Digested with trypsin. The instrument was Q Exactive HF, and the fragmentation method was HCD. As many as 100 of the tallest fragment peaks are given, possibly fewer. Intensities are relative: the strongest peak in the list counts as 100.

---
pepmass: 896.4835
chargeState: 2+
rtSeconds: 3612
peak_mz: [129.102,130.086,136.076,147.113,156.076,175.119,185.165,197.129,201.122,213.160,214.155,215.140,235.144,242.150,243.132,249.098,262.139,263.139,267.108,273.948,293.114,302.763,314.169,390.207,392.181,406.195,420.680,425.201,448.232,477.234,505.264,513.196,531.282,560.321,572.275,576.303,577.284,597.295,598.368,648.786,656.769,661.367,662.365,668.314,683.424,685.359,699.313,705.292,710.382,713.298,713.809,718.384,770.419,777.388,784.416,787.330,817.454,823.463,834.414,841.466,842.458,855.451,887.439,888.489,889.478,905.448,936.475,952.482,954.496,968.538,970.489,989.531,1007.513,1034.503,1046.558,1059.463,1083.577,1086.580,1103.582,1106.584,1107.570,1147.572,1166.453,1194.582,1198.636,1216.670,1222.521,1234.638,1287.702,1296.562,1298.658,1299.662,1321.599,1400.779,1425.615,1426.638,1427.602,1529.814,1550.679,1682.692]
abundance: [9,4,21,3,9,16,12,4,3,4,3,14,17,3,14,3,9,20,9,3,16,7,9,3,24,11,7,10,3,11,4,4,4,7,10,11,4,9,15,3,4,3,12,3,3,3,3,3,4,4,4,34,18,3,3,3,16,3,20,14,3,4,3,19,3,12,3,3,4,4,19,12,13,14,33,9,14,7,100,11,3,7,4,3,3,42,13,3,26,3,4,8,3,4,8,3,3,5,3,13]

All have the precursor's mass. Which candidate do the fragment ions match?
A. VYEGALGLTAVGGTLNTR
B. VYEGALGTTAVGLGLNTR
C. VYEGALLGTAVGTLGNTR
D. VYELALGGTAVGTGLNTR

Candidate D.

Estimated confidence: 99%
Marked peaks: 136.076: immonium Y, 175.119: y1, 215.140: internal EL-CO, 235.144: a2, 242.150: internal ALG, 243.132: internal EL, 263.139: b2, 293.114: internal YE, 314.169: internal ELA, 390.207: y3, 392.181: b3, 406.195: internal YEL, 477.234: internal YELA, 505.264: b4, 560.321: y5, 576.303: b5, 661.367: y6, 718.384: y7, 817.454: y8, 888.489: y9, 989.531: y10, 1046.558: y11, 1103.582: y12, 1216.670: y13, 1287.702: y14, 1400.779: y15, 1529.814: y16